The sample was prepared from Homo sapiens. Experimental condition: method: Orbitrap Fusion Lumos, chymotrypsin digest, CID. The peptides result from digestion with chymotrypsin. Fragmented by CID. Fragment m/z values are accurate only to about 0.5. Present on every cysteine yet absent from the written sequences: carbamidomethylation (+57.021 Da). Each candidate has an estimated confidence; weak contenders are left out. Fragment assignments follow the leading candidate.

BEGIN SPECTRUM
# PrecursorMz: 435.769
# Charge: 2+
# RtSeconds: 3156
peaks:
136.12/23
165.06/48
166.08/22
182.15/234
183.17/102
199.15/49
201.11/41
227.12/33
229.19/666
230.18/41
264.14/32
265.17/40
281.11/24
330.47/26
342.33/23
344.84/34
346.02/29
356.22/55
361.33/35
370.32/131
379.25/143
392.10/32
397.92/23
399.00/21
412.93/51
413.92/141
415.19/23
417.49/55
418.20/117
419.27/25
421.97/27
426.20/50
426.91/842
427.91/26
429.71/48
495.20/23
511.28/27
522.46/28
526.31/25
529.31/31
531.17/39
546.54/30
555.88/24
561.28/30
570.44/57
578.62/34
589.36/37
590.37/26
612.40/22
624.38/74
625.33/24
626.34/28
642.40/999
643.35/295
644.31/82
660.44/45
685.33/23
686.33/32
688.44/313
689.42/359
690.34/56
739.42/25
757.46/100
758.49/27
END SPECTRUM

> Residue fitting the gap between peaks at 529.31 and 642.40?
Peak-to-peak difference 113.09; matches leucine or isoleucine (L/I), residue mass 113.08.

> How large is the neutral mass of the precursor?
It comes to 869.523 Da, via (m/z − 1.00728) × 2.

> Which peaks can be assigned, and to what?
229.19 y2, 342.33 y3, 757.46 y7, 227.12 b2, 529.31 b5, 642.40 b6, 626.34 y6-H2O, 511.28 b5-H2O, 624.38 b6-H2O, 199.15 a2, 426.91 precursor-H2O(2+), 643.35 b6 iso1, 758.49 y7 iso1

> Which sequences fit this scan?
LLSQSIPI
Probability correct: 90%
Competing matches: none found